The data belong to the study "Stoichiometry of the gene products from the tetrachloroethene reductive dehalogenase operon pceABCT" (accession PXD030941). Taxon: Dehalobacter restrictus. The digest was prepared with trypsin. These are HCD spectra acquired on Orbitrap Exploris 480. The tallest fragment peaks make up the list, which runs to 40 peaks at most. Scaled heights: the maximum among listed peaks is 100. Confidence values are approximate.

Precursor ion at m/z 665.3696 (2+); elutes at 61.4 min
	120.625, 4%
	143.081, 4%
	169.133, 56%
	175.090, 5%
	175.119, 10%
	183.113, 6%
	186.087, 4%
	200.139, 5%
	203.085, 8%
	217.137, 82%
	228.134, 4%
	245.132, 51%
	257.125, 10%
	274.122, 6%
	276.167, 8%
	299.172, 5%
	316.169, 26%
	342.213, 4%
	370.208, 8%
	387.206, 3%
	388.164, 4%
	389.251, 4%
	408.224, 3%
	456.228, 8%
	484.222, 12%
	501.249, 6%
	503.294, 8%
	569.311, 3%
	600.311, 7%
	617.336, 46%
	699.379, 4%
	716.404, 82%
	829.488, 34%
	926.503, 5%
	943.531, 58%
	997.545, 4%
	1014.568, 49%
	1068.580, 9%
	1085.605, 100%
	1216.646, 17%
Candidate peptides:
  IMAANLVNNLTR [0.99]
PTMs: none
Chemical formula: C56H100N18O17S
Theoretical neutral mass: 1328.7235 Da
Mass error: +0.9 ppm
Explained intensity: 89%
Bonds covered: 11 of 11
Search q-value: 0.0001
Taxon: Dehalobacter restrictus
Stretches of unproven order: none
Fragment matches:
mz,ion
143.081,internal-AA
175.090,internal-MA-CO
175.119,y1
186.087,internal-AN
200.139,internal-NL-CO
203.085,internal-MA
217.137,a2
228.134,internal-NL
245.132,b2
257.125,internal-AAN
274.122,internal-MAA
276.167,y2
299.172,internal-ANL
316.169,b3
370.208,internal-AANL
387.206,b4
388.164,internal-MAAN
389.251,y3
484.222,b5-NH3
501.249,b5
503.294,y4
600.311,y5-NH3
617.336,y5
699.379,y6-NH3
716.404,y6
829.488,y7
926.503,y8-NH3
943.531,y8
997.545,y9-NH3
1014.568,y9
1068.580,y10-NH3
1085.605,y10
1216.646,y11